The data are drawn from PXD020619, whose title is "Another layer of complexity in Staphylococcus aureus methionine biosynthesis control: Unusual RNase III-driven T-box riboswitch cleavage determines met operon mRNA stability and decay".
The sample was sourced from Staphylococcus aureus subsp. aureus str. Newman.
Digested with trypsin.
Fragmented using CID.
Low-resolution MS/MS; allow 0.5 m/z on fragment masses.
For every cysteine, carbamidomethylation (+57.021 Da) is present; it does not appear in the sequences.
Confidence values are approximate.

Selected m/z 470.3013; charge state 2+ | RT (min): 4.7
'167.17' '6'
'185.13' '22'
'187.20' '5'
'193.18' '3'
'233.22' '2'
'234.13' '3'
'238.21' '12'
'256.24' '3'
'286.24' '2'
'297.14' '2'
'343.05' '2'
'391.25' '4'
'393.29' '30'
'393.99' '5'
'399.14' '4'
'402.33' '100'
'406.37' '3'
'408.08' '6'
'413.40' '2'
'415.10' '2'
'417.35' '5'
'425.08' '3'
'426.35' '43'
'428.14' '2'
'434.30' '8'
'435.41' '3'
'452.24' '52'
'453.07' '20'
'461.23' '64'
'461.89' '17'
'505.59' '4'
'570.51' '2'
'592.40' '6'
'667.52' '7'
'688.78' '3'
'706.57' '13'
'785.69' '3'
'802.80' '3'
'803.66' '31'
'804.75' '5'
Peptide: K(+8)PNSALR(+10)K(+8)
Conf.: 0.99
Modifications: a heavy SILAC label on K1, a heavy SILAC label on R7 and a heavy SILAC label on K8; Protein match: Small ribosomal subunit protein uS12 (rpsL, A6QEJ7); Location: 57-64; Taxon: Staphylococcus aureus; Neutral mass: 938.588 Da
Fragment assignments:
'167.17' '6' unassigned
'185.13' '22' unassigned
'187.20' '5' unassigned
'193.18' '3' unassigned
'233.22' '2' unassigned
'234.13' '3' b2
'238.21' '12' unassigned
'256.24' '3' unassigned
'286.24' '2' unassigned
'297.14' '2' unassigned
'343.05' '2' unassigned
'391.25' '4' unassigned
'393.29' '30' b7++ or y7-H2O++
'393.99' '5' unassigned
'399.14' '4' unassigned
'402.33' '100' y7++
'406.37' '3' unassigned
'408.08' '6' unassigned
'413.40' '2' unassigned
'415.10' '2' unassigned
'417.35' '5' unassigned
'425.08' '3' unassigned
'426.35' '43' unassigned
'428.14' '2' unassigned
'434.30' '8' y3
'435.41' '3' unassigned
'452.24' '52' unassigned
'453.07' '20' unassigned
'461.23' '64' precursor-H2O++
'461.89' '17' unassigned
'505.59' '4' unassigned
'570.51' '2' unassigned
'592.40' '6' y5
'667.52' '7' unassigned
'688.78' '3' unassigned
'706.57' '13' y6
'785.69' '3' unassigned
'802.80' '3' unassigned
'803.66' '31' y7
'804.75' '5' y7 isotope